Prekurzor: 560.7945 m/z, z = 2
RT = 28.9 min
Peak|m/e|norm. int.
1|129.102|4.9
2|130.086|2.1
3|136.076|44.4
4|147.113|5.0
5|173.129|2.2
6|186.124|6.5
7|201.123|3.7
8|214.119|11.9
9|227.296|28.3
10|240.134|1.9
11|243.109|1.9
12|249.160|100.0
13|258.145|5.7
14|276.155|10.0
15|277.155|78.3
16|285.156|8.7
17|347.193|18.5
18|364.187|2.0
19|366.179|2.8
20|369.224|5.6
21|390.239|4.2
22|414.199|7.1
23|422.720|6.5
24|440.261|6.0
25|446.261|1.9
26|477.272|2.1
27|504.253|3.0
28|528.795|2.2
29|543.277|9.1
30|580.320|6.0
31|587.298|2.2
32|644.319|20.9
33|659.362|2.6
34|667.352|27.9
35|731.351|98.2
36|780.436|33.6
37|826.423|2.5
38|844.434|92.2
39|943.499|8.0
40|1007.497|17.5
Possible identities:
1. IYISGM[+15.9949]APRP 99%
Elemental formula: C50H81N13O14S
Theoretical neutral mass: 1119.5747 Da
Share of listed intensity explained: 83%
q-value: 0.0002
Protein match: Vitronectin (VTN, P04004)
Neutral mass: 1119.574 Da
Termini: one end was not made by the enzyme
Order not fixed by the main ion series: P8-P10
Ion assignments: y3 +PRP = 369.22; y4 +A = 440.26; y5 +M[+15.9949] = 587.30; y6 +G = 644.32; y7 +S = 731.35; y7(2+) = 366.18; y8 +I = 844.43; y8(2+) = 422.72; y9 +Y = 1007.50; y9(2+) = 504.25; b2 +IY = 277.16; b3 +I = 390.24; b4 +S = 477.27; y6-64 = 580.32; y7-64 = 667.35; y8-64 = 780.44; y8-18 = 826.42; y9-64 = 943.50; a2 = 249.16; parent-64(2+) = 528.80; internal IS-28 = 173.13; internal IS = 201.12; internal ISG-18 = 240.13; internal ISG = 258.15; internal YIS = 364.19; immonium Y = 136.08

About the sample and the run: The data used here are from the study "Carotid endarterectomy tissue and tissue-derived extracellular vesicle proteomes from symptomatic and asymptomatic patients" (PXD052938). Organism of origin: Homo sapiens. The peptides result from digestion with trypsin. The spectra come from Orbitrap Exploris 480, and fragmentation was by HCD.